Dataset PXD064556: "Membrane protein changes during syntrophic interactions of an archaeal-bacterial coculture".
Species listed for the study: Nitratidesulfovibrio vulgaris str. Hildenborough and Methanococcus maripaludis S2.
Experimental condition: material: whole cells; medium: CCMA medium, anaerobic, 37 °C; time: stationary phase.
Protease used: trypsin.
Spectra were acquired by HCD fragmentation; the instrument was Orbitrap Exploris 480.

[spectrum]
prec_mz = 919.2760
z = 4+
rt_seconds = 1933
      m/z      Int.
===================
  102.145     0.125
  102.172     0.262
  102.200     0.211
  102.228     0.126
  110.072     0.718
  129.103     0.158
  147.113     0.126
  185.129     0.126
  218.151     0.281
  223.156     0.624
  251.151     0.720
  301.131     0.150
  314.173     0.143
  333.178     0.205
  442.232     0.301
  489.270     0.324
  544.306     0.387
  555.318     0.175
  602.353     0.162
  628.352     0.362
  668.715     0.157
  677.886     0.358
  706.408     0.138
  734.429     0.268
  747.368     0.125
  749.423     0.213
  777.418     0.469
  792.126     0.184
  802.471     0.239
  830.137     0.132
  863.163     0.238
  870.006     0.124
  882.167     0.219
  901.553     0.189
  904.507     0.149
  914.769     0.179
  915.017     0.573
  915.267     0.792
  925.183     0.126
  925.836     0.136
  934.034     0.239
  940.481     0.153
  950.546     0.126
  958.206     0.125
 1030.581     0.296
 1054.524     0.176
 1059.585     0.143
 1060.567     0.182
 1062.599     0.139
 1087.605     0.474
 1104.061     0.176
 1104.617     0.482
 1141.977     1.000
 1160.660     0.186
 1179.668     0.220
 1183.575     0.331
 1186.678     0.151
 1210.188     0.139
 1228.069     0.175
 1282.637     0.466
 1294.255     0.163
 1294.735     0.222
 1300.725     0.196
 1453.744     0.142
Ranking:
- HIITTRVEHPAVLSLAQHLEKNGVEVSLLGVDAK, probability 99%
Modifications: none | Theoretical neutral mass: 3673.0315 Da | Mass error: +11.8 ppm | Bonds covered: 22 of 33 | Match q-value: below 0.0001 | Organism: Nitratidesulfovibrio vulgaris
Fragment assignments: 110.072 (immonium H); 129.103 (y(1)-H2O); 147.113 (y(1)); 218.151 (y(2)); 223.156 (a(2)); 251.151 (b(2)); 333.178 (y(3)); 489.270 (y(5)); 544.306 (b(9)^2); 602.353 (y(6)); 628.352 (b(11)^2); 668.715 (b(18)^3); 677.886 (b(12)^2); 706.408 (b(19)^3); 734.429 (b(13)^2); 749.423 (b(20)^3); 792.126 (b(21)^3); 802.471 (y(8)); 830.137 (b(22)^3); 863.163 (y(25)^3); 870.006 (b(16)^2); 882.167 (b(24)^3); 904.507 (y(17)^2); 914.769 (prec-H2O^4); 915.017 (prec-NH3^4); 915.267 (prec-NH3^4 M+1); 925.183 (b(25)^3); 934.034 (b(17)^2); 950.546 (b(8)); 958.206 (b(26)^3); 1030.581 (y(10)); 1062.599 (b(29)^3); 1087.605 (b(9)); 1141.977 (y(32)^3); 1160.660 (y(22)^2); 1179.668 (y(33)^3); 1186.678 (y(12)); 1210.188 (y(23)^2); 1300.725 (y(13))
Likely co-fragmented peptide: IAEAGIVENYPGFESIK, charge 2, m/z 918.98; its peaks: 185.129 (b(2)); 314.173 (b(3)); 442.232 (b(5)); 555.318 (b(6)); 777.418 (y(7)); 940.481 (y(8)); 1054.524 (y(9)); 1183.575 (y(10)); 1282.637 (y(11))